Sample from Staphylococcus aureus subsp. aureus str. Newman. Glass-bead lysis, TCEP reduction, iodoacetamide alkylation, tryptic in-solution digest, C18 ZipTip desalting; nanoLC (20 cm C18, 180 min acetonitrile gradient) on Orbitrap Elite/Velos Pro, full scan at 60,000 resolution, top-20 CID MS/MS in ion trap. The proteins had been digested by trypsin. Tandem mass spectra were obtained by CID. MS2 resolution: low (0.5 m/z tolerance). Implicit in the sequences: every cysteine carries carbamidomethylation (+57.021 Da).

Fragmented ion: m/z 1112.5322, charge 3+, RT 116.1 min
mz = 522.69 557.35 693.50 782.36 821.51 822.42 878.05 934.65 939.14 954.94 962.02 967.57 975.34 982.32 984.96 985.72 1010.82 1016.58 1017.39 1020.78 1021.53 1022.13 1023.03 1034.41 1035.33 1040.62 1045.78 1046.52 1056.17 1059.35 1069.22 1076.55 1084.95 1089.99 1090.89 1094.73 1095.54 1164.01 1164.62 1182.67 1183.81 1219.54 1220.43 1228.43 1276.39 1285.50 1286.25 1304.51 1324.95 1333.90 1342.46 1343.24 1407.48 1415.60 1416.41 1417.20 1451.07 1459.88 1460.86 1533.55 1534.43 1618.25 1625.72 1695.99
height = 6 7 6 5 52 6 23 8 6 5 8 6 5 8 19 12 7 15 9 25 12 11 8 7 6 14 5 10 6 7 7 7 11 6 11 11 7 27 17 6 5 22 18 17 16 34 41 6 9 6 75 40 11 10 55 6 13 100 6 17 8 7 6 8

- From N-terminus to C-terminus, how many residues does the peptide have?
  29 residues in total.

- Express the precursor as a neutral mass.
  That works out to 3334.575 Da: (m/z − 1.00728) × 3.

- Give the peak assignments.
  * 557.35 = y4+
* 693.50 = y5+
* 1182.67 = y9+
* 821.51 = y13++
* 878.05 = y14++
* 934.65 = y15++
* 984.96 = y16++
* 1020.78 = y17++
* 1084.95 = y18++
* 1164.01 = y20++
* 1285.50 = y22++
* 1342.46 = y23++
* 1415.60 = y24++
* 1164.62 = y9-H2O+
* 1276.39 = y22-H2O++
* 782.36 = b15-H2O++
* 1183.81 = y9+ isotope

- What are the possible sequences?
  1. LSAFSFNDQTGQATLITNEDENFVK[Label:13C(6)15N(2)]DEQR[Label:13C(6)15N(4)]: 99%

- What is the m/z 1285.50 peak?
  The m/z 1285.50 peak is y22++, meaning the last 22 residues (DQTGQATLITNEDENFVKDEQR), charge 2+.

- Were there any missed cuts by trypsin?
  No missed sites.

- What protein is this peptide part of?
  Neutral metalloproteinase (aur, A0A0H3KFC0), residues 245 to 273.

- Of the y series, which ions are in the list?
  y4, y5, y9, y13, y14, y15, y16, y17, y18, y20, y22, y23 and y24.